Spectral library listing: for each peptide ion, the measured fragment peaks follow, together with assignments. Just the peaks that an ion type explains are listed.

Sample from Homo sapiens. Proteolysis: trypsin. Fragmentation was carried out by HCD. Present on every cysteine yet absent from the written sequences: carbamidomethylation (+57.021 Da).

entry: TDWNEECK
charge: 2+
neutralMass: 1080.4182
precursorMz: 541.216
peaks:
  102.055: 46  # imm(E)
  129.102: 76  # y1-18
  130.086: 44  # y1-17
  133.042: 7  # imm(C(cam))
  147.112: 71  # y1
  159.092: 100  # imm(W)
  189.086: 53  # a2
  199.071: 7  # b2-18
  217.082: 37  # b2
  244.093: 10  # int. NE
  307.143: 50  # y2
  418.174: 14  # y3-18
  424.668: 21  # y6-17^2
  436.186: 11  # y3
  565.225: 11  # y4
  662.241: 15  # y5-17
  679.275: 50  # y5
  865.351: 78  # y6
  980.369: 27  # y7
Certainty: 99%